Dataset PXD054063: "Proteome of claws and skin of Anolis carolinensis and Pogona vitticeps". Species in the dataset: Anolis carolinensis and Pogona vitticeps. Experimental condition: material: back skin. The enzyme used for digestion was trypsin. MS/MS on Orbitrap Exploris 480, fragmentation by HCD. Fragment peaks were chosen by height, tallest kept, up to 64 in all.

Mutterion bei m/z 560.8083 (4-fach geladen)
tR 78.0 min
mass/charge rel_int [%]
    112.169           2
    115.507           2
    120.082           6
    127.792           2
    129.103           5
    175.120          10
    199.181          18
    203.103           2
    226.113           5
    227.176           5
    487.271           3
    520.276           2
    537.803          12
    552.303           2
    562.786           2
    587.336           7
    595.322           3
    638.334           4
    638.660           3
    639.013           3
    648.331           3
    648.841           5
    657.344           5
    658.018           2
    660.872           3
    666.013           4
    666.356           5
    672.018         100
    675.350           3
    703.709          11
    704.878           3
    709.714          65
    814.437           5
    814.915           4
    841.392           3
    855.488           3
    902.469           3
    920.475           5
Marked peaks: 175.120 is y1 +R | 487.271 is y8++ | 537.803 is y9++ +T | 587.336 is y10++ +V | 660.872 is y11++ +F | 814.437 is y14++ +GYS | 595.322 is y15+++ +R | 638.334 is y16+++ +E | 672.018 is y17+++ +T | 709.714 is y18+++ +L | 227.176 is b2 +IL | 920.475 is b8 | 902.469 is b8-H2O | 199.181 is a2 | 203.103 is int TT | 120.082 is imm F
First choice: ILTERGYSFVTTAEREIVR
How sure: 0.99
Calculated mass: 2239.1961 Da | Precursor mass error: +3.6 ppm | Intensity explained: 76% | Cleavages seen: 10 of 18 | Order not fixed by the main ion series: G6-S8, T12-V18